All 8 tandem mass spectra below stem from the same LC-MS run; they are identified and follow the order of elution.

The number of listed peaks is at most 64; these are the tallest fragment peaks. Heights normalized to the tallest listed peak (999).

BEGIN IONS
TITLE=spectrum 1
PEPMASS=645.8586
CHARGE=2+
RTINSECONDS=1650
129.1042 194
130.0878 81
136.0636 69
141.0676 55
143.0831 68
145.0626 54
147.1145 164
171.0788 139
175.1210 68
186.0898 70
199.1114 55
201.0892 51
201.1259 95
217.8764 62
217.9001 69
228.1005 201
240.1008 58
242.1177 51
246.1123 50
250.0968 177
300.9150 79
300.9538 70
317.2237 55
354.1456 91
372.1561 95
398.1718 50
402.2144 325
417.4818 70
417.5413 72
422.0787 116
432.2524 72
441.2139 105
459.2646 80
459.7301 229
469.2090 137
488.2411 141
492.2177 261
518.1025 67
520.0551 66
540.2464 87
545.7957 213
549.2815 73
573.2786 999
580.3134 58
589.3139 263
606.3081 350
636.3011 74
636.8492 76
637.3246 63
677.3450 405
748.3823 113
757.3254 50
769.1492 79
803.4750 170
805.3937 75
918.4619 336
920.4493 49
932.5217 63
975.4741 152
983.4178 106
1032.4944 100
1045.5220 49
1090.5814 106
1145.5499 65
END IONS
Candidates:
1. LSGTEGVSKDAVK (99%)
Molecular formula: C54H95N15O21 | Intensity explained: 22% | Bond coverage: 8 of 12 | Species: Carnobacterium maltaromaticum | Neutral mass: 1289.703 Da
Assigned peaks: y1-H2O 129.10, y1-NH3 130.09, y1 147.11, b2 201.13, y3 317.22, y4 432.25, b5 488.24, y11 2+ 545.80, y12-H2O 2+ 580.31, y12 2+ 589.31, precursor-H2O 2+ 636.85, y8 803.48, y9 932.52, b11 1045.52, y11 1090.58

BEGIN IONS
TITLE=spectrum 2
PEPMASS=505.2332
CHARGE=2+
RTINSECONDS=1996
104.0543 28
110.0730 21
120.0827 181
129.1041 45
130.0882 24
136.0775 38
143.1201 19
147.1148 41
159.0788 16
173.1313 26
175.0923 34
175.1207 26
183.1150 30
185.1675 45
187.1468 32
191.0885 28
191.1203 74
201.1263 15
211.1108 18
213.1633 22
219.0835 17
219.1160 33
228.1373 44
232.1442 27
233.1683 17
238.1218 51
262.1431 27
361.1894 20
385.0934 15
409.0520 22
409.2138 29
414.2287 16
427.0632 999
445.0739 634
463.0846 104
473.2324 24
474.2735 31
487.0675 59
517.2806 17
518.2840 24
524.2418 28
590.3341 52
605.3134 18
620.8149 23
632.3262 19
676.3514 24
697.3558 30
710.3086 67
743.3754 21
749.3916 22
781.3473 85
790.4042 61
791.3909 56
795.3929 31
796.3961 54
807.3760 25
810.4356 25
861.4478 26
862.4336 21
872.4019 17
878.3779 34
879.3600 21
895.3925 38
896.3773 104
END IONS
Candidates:
1. M(ox)ADAMIEGR (90%)
Molecular formula: C39H68N12O15S2 | Intensity explained: 8% | Bond coverage: 8 of 8 | Neutral mass: 1008.452 Da
Assigned peaks: imm(M) 104.05, y1 175.12, a2 191.09, b2 219.08, y2 232.14, y3 361.19, precursor-CH4SO 2+ 473.23, y4 474.27, y5 605.31, y6 676.35, y7 791.39, y8 862.43
Likely interfering peptide: INAGEDFDK/2 at m/z 504.74, with y1 147.11, b2 228.14, y2 262.14, y3 409.21, y4 524.24, y6 710.31, y7 781.35, y8 895.39

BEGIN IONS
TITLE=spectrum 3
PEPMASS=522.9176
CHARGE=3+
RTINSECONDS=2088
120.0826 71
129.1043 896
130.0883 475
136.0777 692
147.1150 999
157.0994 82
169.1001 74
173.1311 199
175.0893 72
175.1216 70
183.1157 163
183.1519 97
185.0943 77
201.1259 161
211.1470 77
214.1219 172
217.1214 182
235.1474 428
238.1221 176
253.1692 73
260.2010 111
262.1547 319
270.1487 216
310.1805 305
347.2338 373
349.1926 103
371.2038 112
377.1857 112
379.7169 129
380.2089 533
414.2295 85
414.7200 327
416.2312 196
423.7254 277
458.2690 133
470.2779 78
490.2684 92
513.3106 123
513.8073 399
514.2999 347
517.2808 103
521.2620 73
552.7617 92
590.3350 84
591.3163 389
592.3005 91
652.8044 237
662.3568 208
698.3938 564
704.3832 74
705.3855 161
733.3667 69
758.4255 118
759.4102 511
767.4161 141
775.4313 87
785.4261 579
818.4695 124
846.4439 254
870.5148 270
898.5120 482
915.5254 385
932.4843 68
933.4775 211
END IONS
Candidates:
1. YVAEKEQM(ox)DYFK (90%)
Molecular formula: C71H103N15O23S | Intensity explained: 23% | Bond coverage: 4 of 11 | Species: Carnobacterium maltaromaticum | Neutral mass: 1565.731 Da
Assigned peaks: imm(F) 120.08, y1-NH3 130.09, imm(Y) 136.08, y1 147.12, a2 235.15, y8 2+ 552.76, b5 591.32, y10 2+ 652.80

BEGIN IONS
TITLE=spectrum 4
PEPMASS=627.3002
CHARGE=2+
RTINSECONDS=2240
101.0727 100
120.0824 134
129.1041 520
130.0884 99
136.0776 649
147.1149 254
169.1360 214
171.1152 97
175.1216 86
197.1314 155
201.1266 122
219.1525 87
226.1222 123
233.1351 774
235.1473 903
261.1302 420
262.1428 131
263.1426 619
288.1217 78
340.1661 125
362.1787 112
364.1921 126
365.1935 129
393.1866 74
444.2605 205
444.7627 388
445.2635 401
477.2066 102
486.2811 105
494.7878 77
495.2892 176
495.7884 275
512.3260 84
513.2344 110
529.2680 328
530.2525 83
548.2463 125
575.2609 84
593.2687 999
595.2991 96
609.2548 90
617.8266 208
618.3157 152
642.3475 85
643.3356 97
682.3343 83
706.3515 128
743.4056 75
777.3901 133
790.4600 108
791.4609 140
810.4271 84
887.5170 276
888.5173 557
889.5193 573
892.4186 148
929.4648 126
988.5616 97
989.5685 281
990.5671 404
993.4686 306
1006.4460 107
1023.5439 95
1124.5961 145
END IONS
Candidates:
1. M(ox)LTDAIPSM(ox)DK (99%)
Molecular formula: C51H88N12O20S2 | Intensity explained: 36% | Bond coverage: 7 of 10 | Neutral mass: 1252.586 Da
Assigned peaks: y1-H2O 129.10, y1-NH3 130.09, y1 147.11, b2-CH4SO 197.13, a2 233.14, b2 261.13, y2 262.14, internal TDA 288.12, b3 362.18, b4 477.21, y5-CH4SO 529.27, b5 548.25, y5-H2O 575.26, y5 593.27, precursor-CH4SO 2+ 595.30, y6 706.35, y7 777.39, y8 892.42, y9-CH4SO 929.46, y9 993.47

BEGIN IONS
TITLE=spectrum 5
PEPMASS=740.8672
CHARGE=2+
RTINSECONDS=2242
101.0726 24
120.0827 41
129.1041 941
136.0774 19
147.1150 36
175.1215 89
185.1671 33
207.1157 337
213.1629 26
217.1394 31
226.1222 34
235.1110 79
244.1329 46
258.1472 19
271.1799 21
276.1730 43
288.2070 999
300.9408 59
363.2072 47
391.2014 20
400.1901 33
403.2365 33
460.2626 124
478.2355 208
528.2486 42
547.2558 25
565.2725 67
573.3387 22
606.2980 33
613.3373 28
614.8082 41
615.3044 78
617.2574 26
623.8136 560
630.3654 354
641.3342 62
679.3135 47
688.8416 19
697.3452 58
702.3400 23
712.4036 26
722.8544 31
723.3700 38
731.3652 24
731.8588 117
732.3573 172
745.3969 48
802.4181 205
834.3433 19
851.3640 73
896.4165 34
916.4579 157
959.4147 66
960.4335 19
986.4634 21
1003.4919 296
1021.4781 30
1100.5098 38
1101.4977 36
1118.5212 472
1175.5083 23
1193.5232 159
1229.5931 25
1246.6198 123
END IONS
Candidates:
1. SFKDSNGDGIGDLR (99%)
Molecular formula: C61H97N19O24 | Intensity explained: 76% | Bond coverage: 13 of 13 | Species: Carnobacterium maltaromaticum | Neutral mass: 1479.720 Da
Assigned peaks: imm(F) 120.08, y1 175.12, a2 207.12, b2 235.11, internal KD 244.13, y2-NH3 271.18, internal FK 276.17, y2 288.21, b3 363.21, internal FKD 391.20, y3 403.24, y4 460.26, b4 478.24, b5-H2O 547.26, b5 565.27, y5 573.34, y6-NH3 613.34, y12-H2O 2+ 614.81, y12-NH3 2+ 615.30, y12 2+ 623.81, y6 630.37, b6 679.31, y13-NH3 2+ 688.84, y13 2+ 697.35, precursor-H2O 2+ 731.86, precursor-NH3 2+ 732.36, y7 745.40, y8 802.42, b8-NH3 834.34, b8 851.36, y9 916.46, y10-NH3 986.46, y10 1003.49, b10 1021.48, y11-H2O 1100.51, y11-NH3 1101.50, y11 1118.52, b12-H2O 1175.51, b12 1193.52, y12-NH3 1229.59, y12 1246.62

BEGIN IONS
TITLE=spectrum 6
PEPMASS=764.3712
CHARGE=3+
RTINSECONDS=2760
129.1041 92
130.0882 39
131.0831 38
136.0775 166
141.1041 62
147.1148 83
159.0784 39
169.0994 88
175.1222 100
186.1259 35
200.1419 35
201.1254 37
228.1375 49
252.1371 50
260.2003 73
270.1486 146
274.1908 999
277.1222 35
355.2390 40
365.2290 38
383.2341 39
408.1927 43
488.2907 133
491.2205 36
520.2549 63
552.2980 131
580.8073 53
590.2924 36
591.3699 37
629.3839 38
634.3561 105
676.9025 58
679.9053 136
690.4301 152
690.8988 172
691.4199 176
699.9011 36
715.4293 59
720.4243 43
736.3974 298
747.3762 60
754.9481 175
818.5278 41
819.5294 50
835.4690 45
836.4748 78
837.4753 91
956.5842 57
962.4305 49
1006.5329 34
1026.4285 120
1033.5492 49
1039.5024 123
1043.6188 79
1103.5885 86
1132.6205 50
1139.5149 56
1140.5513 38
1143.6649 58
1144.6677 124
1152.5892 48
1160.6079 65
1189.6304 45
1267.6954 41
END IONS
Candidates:
1. NIHIIEGM(ox)DILGGSNDGSGTM(ox)K (90%)
Molecular formula: C93H155N27O36S2 | Intensity explained: 14% | Bond coverage: 6 of 21 | Species: Carnobacterium maltaromaticum | Neutral mass: 2290.092 Da
Assigned peaks: y1-H2O 129.10, y1-NH3 130.09, y1 147.11, a2 200.14, b2 228.14, y2-NH3 277.12, b9 2+ 520.25, b5 591.37, y11-CH4SO 962.43, y11 1026.43, b9 1039.50, y12 1139.51, b10 1152.59
Likely interfering peptide: SAYSTGKPALGVGPGNVPSYIEK/3 at m/z 764.74, with b2 159.08, y6 736.40, y7 835.47, y9 1006.53, b11 1033.55, y10 1103.59, b12 1132.62, y11 1160.61, b13 1189.63

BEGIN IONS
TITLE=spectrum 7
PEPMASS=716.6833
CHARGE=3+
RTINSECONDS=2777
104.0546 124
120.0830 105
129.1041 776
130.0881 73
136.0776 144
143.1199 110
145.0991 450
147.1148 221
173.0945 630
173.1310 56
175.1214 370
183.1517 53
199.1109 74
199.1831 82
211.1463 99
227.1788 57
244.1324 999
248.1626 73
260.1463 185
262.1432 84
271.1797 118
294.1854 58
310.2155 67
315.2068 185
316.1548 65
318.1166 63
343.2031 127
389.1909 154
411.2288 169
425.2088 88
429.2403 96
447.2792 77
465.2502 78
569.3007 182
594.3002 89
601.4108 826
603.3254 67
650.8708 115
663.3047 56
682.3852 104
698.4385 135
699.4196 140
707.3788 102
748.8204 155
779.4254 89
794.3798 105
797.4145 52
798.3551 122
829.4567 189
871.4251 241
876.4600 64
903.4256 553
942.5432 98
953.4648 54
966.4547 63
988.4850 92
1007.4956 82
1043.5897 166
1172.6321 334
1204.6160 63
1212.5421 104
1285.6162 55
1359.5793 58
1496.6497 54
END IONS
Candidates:
1. TAAVPIVHM(ox)MDTAAEEGNFK (85%)
2. TAAVPIVHMM(ox)DTAAEEGNFK (15%)
Positional isomers that this scan does not fully resolve.
Molecular formula: C92H146N24O31S2 | Intensity explained: 51% | Bond coverage: 12 of 19 | Species: Carnobacterium maltaromaticum | Neutral mass: 2147.028 Da
Assigned peaks under the best match: imm(M) 104.05, imm(F) 120.08, y1-H2O 129.10, y1-NH3 130.09, a2 145.10, y1 147.11, b2 173.09, b3 244.13, y2 294.19, internal VPI 310.22, a4 315.21, b4 343.20, internal PIVH 447.28, y4 465.25, y5 594.30, y13 2+ 748.82, y7 794.38, y14 2+ 798.36, y16-CH4SO 2+ 871.43, y16 2+ 903.43, y18 2+ 988.49, y11 1212.54, y12 1359.58
Likely interfering peptide: MKETLFLGTYTK/2 at m/z 716.39, with y2 248.16, b2 260.15, b3 389.19, y3 411.23, y5 569.30, b5 603.33, y6 682.39, y7 829.46, y8 942.54, y9 1043.59, y10 1172.63

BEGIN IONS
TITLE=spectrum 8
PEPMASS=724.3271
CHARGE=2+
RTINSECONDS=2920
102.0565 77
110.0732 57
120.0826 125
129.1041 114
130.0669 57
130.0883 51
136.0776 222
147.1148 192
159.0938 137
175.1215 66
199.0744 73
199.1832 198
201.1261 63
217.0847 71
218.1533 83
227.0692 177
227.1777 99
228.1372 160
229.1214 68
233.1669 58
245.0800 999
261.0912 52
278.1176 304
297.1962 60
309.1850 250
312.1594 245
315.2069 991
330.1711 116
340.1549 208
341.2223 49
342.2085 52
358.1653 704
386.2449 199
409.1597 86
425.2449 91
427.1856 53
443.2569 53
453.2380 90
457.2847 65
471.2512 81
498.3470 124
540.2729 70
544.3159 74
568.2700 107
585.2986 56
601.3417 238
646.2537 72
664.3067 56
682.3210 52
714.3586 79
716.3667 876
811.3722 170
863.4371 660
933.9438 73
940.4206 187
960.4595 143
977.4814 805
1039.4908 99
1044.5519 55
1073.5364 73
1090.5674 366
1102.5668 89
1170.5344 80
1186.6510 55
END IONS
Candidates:
1. YNMVEFQEEMK (90%)
Molecular formula: C63H94N14O21S2 | Intensity explained: 16% | Bond coverage: 6 of 10 | Neutral mass: 1446.640 Da
Assigned peaks: imm(E) 102.06, imm(F) 120.08, y1-H2O 129.10, y1-NH3 130.09, imm(Y) 136.08, y1 147.11, b2-NH3 261.09, b2 278.12, b3 409.16, y5 664.31, y6 811.37, y7 940.42, y8 1039.49, y9 1170.53

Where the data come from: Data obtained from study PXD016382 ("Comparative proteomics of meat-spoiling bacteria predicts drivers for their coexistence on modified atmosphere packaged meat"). Recorded for this sample: material: bacterial cells; medium: meat simulation medium; time: exponential growth phase. Protease for the digest: trypsin. The mass spectrometer used was Q Exactive HF-X, with HCD as the fragmentation method.